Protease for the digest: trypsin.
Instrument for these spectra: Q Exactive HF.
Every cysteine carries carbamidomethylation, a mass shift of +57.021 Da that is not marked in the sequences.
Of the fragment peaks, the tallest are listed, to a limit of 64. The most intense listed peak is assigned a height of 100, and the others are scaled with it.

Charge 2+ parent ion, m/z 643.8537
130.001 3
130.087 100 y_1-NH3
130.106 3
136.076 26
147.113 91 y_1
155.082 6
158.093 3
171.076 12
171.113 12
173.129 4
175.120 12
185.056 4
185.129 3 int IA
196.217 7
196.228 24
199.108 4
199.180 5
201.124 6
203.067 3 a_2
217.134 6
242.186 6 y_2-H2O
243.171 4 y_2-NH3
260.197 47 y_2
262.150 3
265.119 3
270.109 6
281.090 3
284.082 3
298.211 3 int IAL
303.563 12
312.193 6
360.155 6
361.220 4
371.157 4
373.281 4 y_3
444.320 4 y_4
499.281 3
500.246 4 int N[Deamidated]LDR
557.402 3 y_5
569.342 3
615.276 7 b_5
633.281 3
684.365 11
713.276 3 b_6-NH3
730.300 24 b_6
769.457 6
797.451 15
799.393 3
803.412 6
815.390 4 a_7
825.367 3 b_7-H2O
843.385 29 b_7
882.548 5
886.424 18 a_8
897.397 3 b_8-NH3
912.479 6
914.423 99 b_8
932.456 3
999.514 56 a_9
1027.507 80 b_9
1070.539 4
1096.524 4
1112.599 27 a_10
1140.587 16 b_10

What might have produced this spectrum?
DN[Deamidated]LDRDIALLK
Assignment confidence: good
Competing matches: DN[Deamidated]LRDDIALLK (speculative)
Two adjacent residues could be the other way round.

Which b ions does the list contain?
b5, b6, b7, b8, b9 and b10.

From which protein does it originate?
Prothrombin (F2, F7BFJ1), residues 457 to 467.